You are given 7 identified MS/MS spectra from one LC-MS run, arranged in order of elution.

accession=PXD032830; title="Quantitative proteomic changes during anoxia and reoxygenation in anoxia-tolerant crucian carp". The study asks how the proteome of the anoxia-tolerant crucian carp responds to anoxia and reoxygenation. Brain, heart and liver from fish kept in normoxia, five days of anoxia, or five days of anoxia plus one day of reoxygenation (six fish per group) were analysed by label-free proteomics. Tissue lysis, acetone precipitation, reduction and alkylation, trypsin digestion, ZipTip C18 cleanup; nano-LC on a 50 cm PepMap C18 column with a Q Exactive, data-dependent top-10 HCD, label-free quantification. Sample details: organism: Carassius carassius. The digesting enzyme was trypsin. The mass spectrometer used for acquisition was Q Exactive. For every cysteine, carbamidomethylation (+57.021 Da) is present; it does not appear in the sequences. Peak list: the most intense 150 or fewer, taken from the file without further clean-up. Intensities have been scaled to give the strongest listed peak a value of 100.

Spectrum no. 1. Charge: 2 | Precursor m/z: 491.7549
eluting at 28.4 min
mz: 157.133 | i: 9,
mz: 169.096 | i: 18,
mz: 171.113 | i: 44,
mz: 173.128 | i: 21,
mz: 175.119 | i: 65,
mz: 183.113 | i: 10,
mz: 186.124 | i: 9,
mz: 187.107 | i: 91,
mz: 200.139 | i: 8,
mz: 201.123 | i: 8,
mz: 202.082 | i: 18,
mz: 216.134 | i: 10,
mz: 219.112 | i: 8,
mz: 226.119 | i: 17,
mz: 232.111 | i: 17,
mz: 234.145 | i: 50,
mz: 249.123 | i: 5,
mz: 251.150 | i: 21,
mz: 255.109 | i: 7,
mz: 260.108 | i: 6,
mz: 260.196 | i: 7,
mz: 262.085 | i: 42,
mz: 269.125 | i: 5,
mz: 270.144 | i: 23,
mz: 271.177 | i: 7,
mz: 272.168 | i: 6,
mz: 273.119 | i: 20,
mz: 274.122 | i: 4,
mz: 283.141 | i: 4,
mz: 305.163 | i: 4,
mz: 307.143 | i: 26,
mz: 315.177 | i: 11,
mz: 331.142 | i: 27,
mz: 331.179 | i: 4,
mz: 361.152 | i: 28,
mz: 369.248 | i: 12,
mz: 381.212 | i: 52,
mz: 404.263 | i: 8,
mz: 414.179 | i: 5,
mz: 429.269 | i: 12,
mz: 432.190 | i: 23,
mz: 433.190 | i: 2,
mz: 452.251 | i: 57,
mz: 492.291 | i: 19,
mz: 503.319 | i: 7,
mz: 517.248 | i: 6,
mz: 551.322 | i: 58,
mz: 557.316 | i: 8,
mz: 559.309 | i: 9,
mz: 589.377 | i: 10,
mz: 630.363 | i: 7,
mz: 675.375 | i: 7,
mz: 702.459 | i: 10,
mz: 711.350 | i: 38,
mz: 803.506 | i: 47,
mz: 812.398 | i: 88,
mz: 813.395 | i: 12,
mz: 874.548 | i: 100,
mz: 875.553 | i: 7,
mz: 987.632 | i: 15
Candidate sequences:
- AVTCVAFSK (99%)
Modified residues: only the fixed ones
Theoretical neutral mass: 981.4954 Da
Interpreted peaks:
  234.145 y2
  381.212 y3
  452.251 y4
  551.322 y5
  711.350 y6
  812.398 y7
  171.113 b2
  432.190 b4
  216.134 y2-H2O
  414.179 b4-H2O
  331.142 internal CVA
  361.152 internal VTC
  433.190 b4 iso1
  813.395 y7 iso1

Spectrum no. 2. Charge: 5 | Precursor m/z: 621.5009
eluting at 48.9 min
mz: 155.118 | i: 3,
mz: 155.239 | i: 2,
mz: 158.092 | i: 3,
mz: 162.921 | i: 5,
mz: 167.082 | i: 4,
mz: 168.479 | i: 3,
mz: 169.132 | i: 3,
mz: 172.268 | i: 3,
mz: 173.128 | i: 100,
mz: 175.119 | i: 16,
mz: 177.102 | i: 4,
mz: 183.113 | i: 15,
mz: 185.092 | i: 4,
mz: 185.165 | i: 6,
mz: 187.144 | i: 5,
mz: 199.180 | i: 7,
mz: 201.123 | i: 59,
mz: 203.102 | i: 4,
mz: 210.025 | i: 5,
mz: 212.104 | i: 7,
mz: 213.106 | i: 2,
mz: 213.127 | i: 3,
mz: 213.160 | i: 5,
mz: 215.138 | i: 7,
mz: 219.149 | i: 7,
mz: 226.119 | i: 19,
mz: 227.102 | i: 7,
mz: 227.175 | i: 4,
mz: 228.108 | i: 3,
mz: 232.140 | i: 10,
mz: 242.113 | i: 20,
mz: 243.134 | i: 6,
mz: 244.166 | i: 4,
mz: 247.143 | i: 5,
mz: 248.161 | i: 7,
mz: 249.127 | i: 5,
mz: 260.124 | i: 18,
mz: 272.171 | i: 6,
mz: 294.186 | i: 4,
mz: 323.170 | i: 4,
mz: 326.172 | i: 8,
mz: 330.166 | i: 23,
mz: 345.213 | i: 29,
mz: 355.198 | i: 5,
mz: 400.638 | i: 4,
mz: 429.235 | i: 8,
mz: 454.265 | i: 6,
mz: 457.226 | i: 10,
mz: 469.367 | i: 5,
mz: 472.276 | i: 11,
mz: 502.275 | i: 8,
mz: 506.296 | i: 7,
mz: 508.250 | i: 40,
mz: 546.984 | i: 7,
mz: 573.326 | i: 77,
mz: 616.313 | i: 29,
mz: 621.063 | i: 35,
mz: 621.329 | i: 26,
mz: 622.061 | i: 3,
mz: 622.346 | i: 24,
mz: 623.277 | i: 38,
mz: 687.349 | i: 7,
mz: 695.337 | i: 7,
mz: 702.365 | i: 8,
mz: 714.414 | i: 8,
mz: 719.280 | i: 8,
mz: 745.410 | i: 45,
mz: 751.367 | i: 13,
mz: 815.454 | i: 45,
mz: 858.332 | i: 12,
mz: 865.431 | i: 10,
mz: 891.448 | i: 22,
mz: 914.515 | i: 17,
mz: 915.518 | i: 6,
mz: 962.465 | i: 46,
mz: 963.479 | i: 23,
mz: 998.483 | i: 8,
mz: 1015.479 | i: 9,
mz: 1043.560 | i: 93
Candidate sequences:
- VEGDRHNIAVYHPQYGASFPNKDFEGR (90%)
Modified residues: none
Theoretical neutral mass: 3102.4696 Da
Interpreted peaks:
  175.119 y1
  232.140 y2
  508.250 y4
  623.277 y5
  751.367 y6
  962.465 y8
  158.092 y1-NH3
  201.123 a2
Likely interfering peptide: TVEVLEPEVTK (2+), giving y2 248.161, b3 330.166, b4 429.235, y5 573.326, y6 702.365, y7 815.454, y8 914.515, y9 1043.560

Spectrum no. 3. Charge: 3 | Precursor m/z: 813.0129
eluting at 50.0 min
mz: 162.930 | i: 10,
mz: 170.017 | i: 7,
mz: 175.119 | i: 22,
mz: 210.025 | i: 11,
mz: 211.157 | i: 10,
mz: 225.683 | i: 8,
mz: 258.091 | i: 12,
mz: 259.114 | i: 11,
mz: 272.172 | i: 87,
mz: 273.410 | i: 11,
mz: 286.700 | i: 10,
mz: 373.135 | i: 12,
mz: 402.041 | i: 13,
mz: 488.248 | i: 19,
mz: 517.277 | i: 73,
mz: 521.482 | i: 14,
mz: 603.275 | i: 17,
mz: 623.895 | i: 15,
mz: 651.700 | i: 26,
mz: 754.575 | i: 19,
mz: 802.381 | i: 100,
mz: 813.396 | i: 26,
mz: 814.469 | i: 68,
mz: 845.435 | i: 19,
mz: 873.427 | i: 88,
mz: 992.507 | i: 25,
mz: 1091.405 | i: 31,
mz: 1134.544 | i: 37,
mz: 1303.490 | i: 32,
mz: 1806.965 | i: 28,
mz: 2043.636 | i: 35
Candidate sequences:
- RVSVCAEAFNPDDDEEDSEPR (90%)
Modified residues: only the fixed ones
Theoretical neutral mass: 2436.0136 Da
Interpreted peaks:
  175.119 y1
  272.172 y2
  488.248 y4
  603.275 y5
  1091.405 y9
  1303.490 y11
  802.381 b7
  873.427 b8
  1134.544 b10
  845.435 a8

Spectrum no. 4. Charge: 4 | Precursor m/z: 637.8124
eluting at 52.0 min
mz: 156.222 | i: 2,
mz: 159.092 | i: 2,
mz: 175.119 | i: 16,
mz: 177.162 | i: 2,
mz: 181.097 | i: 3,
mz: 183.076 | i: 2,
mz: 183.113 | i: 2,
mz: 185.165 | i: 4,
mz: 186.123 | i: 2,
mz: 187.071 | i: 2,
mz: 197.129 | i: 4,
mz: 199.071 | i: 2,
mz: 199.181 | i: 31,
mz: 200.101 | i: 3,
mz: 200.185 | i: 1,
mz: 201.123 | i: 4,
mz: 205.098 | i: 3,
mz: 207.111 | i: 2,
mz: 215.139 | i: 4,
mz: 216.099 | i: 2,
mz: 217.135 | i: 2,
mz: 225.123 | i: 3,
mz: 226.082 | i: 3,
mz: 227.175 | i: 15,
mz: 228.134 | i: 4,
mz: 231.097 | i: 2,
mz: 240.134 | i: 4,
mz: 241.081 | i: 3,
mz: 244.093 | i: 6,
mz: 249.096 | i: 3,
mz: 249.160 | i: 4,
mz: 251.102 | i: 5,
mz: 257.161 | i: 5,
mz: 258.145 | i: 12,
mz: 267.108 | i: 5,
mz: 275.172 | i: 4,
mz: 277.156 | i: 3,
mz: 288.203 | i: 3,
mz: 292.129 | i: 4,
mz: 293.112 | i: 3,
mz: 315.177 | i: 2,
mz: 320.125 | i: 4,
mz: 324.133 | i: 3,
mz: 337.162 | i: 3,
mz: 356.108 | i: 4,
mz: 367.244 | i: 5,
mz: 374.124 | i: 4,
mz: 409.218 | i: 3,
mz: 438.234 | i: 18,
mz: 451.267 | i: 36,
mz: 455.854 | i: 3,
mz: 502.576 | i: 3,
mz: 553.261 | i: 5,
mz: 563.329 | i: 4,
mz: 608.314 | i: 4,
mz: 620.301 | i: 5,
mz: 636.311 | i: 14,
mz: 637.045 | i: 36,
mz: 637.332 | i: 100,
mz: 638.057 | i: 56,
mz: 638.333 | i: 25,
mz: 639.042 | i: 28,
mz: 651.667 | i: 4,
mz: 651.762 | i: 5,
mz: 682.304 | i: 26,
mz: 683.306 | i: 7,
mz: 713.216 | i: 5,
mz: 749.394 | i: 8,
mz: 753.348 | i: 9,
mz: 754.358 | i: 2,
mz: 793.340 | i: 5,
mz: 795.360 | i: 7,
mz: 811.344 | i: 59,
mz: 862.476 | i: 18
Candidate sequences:
- LLAQHEGIKNEINNYEEDYQK (90%)
Modified residues: none
Theoretical neutral mass: 2547.2241 Da
Interpreted peaks:
  275.172 y2
  438.234 y3
  553.261 y4
  682.304 y5
  811.344 y6
  227.175 b2
  563.329 b5
  749.394 b7
  862.476 b8
  257.161 y2-H2O
  258.145 y2-NH3
  793.340 y6-H2O
  199.181 a2
  187.071 internal EG
  200.101 internal AQ
  216.099 internal NE-CO
  226.082 internal NE-H2O
  228.134 internal IN
  244.093 internal NE
  249.096 internal HE-H2O
  267.108 internal HE
  292.129 internal YQ
  293.112 internal YE
  324.133 internal HEG
  337.162 internal AQH
  200.185 a2 iso1
  683.306 y5 iso1

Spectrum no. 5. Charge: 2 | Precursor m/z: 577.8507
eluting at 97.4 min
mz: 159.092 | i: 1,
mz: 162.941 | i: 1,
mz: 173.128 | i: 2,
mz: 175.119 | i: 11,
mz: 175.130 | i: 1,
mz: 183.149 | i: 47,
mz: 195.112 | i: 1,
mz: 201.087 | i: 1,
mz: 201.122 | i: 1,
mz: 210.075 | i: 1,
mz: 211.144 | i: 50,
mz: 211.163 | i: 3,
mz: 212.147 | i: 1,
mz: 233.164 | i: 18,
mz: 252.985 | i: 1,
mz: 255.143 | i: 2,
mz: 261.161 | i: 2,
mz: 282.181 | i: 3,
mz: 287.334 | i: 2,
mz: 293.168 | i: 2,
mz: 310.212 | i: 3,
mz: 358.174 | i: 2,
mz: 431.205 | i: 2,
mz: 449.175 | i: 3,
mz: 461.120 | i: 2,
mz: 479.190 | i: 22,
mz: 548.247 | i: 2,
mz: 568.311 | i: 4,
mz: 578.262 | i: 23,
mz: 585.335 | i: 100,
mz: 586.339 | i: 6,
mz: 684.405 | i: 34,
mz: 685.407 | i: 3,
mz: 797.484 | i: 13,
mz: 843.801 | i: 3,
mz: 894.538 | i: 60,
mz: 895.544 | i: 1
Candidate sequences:
- FIPLVPIAER (99%)
Modified residues: none
Theoretical neutral mass: 1153.6859 Da
Interpreted peaks:
  175.119 y1
  585.335 y5
  293.168 y5++
  684.405 y6
  797.484 y7
  894.538 y8
  261.161 b2
  358.174 y3-NH3
  568.311 y5-NH3
  233.164 a2
  183.149 internal IP-CO
  201.087 internal AE
  211.144 internal IP
  282.181 internal PIA
  310.212 internal PLV
  212.147 internal IP iso1
  586.339 y5 iso1
  685.407 y6 iso1
  895.544 y8 iso1

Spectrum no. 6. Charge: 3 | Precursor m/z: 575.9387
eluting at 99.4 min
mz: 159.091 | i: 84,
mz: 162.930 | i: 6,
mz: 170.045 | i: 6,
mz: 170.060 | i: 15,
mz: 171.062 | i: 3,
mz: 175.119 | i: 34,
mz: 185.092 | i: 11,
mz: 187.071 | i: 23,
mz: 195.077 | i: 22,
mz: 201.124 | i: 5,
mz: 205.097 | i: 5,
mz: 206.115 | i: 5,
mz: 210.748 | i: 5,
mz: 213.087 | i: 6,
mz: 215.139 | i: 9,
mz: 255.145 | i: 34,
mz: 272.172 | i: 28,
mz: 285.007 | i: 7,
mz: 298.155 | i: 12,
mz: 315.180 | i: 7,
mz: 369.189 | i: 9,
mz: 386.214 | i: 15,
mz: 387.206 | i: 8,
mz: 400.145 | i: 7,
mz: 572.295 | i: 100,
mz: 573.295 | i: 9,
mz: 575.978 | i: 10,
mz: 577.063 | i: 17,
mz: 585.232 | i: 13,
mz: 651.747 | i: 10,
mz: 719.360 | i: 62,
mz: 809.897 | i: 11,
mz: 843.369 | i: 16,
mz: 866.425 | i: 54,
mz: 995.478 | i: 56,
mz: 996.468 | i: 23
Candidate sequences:
- ETGEWKEFFWNPR (99%)
Modified residues: none
Theoretical neutral mass: 1724.7947 Da
Interpreted peaks:
  175.119 y1
  272.172 y2
  386.214 y3
  572.295 y4
  719.360 y5
  866.425 y6
  995.478 y7
  255.145 y2-NH3
  369.189 y3-NH3
  213.087 b2-H2O
  585.232 b5-H2O
  187.071 internal GE
  315.180 internal WK
  159.091 immonium W
  573.295 y4 iso1

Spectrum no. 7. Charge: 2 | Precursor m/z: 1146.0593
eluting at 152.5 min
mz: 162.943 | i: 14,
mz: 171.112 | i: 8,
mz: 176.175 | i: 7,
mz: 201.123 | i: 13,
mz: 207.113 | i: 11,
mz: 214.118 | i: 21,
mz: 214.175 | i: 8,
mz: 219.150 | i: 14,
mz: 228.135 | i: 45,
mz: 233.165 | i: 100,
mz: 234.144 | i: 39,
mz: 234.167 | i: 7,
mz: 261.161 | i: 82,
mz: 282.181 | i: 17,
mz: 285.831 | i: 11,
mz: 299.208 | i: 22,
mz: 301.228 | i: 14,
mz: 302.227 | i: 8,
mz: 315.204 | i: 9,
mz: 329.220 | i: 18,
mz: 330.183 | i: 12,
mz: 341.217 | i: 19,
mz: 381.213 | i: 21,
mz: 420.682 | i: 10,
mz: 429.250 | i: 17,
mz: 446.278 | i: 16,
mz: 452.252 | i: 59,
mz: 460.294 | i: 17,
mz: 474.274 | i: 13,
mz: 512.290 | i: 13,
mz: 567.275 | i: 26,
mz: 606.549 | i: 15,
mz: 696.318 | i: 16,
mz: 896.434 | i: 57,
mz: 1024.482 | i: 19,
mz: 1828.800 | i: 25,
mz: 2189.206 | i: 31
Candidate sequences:
- LFVGGLSFDTTEQSLEDAFSK (90%)
Modified residues: none
Theoretical neutral mass: 2290.1005 Da
Interpreted peaks:
  234.144 y2
  381.213 y3
  452.252 y4
  567.275 y5
  696.318 y6
  896.434 y8
  1024.482 y9
  261.161 b2
  474.274 b5
  233.165 a2
  446.278 a5
  171.112 internal GL
  201.123 internal LS
  214.118 internal VGG
  228.135 internal GGL
  234.167 a2 iso1